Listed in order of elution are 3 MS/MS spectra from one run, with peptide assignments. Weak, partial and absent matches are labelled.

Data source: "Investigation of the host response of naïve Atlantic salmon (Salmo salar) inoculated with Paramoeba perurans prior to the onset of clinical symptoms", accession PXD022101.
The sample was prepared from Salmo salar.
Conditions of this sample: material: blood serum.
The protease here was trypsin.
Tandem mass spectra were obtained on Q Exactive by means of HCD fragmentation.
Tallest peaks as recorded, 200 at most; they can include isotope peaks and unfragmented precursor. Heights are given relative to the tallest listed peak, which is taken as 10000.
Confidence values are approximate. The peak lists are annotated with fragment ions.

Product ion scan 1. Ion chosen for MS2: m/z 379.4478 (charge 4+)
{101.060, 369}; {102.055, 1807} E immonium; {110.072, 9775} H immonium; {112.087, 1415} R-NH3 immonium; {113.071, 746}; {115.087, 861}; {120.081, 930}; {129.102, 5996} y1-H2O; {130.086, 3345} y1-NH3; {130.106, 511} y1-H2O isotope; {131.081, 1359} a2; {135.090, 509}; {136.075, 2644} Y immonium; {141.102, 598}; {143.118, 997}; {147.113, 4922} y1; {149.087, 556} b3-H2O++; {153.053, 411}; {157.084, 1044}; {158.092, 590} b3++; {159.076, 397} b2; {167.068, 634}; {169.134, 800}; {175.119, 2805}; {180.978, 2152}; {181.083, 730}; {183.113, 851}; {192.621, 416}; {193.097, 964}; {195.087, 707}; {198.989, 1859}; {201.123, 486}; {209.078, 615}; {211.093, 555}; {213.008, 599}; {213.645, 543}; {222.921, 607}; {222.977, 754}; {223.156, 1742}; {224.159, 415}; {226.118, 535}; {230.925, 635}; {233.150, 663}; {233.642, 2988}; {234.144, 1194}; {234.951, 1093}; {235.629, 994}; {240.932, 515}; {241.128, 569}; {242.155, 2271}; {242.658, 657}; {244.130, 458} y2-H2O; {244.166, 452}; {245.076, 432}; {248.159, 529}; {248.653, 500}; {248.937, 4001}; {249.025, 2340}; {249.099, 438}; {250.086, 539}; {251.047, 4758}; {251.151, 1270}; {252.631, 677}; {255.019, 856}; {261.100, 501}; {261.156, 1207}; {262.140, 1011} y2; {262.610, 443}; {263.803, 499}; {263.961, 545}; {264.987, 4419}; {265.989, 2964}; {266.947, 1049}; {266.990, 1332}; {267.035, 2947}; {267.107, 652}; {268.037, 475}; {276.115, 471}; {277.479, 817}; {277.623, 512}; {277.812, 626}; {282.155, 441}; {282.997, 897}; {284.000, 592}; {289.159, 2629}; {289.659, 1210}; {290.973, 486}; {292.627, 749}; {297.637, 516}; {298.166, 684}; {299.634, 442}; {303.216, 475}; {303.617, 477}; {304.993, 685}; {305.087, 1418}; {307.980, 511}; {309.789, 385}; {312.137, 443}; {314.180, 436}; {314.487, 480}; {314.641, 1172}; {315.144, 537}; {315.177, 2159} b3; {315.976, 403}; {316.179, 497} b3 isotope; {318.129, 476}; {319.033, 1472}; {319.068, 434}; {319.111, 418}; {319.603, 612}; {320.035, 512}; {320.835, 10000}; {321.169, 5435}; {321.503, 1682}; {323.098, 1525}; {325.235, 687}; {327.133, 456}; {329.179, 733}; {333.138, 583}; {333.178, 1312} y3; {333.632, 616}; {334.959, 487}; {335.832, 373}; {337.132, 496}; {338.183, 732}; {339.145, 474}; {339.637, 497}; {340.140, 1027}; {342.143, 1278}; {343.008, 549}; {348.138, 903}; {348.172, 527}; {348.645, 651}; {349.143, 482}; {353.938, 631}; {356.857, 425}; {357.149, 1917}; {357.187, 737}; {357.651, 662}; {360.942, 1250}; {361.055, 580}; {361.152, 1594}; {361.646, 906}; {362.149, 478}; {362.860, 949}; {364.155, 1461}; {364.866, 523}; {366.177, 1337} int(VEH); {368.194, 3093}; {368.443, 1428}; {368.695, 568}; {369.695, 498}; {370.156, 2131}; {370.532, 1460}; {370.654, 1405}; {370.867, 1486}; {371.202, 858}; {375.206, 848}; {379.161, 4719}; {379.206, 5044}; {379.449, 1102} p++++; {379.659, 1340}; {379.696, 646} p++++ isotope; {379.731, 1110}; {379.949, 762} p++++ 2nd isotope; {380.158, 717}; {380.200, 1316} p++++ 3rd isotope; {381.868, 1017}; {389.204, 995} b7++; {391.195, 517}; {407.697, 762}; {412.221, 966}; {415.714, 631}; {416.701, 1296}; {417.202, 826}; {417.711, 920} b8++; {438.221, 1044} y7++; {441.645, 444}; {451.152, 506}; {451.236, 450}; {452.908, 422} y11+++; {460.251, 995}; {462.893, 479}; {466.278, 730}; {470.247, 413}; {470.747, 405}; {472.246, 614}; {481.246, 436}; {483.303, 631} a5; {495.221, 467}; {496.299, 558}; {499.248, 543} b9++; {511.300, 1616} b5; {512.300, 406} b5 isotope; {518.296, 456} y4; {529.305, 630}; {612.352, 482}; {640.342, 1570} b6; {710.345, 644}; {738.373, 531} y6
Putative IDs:
  GTRPVEHGYK(+57.02)ADK	tentative, 60%
  GTRPVEH(+57.02)GYKADK	speculative, 10%
Observed mass: 1513.762 Da

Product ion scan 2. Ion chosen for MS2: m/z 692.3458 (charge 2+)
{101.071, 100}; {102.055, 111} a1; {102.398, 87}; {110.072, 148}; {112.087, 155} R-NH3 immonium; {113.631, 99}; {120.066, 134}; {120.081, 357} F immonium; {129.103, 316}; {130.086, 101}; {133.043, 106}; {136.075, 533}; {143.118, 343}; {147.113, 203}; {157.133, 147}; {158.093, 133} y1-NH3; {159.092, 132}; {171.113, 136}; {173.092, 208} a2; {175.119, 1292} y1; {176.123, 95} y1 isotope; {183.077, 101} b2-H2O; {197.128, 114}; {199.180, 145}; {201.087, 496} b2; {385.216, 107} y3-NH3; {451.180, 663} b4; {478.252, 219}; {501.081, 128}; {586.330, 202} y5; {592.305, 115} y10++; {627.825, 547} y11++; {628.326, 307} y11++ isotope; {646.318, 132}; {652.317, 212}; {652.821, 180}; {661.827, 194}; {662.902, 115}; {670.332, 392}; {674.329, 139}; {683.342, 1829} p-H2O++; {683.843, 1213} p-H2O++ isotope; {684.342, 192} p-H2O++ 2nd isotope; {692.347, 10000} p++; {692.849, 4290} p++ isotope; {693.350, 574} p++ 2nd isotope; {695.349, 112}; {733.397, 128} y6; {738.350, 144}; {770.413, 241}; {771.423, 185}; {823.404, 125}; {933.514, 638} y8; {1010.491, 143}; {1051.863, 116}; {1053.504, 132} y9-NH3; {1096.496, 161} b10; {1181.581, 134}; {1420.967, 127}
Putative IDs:
  EAIDTVFPSNIR, carrying a sodium ion in place of a proton (+21.982 Da) at an undetermined site	good, 90%
Observed mass: 1382.677 Da

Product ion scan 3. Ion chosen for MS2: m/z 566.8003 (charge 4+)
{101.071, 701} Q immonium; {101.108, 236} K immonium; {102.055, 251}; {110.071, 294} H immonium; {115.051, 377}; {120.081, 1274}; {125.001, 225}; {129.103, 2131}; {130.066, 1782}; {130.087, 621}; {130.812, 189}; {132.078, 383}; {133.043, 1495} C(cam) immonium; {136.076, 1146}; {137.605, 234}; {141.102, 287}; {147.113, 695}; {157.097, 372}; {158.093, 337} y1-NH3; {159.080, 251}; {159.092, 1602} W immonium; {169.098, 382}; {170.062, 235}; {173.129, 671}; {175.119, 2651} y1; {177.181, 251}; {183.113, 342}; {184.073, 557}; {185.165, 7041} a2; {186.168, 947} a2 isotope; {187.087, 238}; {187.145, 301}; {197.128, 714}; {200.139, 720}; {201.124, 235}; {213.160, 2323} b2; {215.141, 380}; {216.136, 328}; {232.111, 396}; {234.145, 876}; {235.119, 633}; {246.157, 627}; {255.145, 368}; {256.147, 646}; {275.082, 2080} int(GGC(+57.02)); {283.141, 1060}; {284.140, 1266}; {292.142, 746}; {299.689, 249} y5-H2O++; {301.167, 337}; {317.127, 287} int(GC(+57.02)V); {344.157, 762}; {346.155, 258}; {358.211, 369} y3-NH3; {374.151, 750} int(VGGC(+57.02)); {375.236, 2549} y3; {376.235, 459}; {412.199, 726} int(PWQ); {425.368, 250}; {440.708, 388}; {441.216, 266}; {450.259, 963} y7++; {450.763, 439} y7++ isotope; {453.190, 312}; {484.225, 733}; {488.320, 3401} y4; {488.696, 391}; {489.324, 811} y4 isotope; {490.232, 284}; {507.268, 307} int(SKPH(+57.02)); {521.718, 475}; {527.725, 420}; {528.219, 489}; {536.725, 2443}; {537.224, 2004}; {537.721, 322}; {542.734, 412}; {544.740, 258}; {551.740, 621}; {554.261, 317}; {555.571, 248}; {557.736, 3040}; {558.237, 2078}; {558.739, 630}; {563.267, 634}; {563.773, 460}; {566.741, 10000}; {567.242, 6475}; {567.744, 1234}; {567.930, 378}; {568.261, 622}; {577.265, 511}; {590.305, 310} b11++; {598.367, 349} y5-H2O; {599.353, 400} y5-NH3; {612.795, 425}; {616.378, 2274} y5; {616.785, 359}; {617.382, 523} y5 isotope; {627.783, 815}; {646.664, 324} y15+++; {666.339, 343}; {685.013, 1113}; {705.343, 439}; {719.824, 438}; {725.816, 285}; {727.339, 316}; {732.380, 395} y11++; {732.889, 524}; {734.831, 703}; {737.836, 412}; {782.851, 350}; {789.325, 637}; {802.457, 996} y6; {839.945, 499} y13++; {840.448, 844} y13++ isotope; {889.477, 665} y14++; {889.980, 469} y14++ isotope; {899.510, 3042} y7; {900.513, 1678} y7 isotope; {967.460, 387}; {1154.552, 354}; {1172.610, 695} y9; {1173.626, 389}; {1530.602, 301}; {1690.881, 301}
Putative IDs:
  IVGGC(+57.02)VSKPH(+57.02)SWPWQISLR	fair, 65%
  IVGGC(+57.02)VSK(+57.02)PHSWPWQISLR	speculative, 10%
Observed mass: 2263.172 Da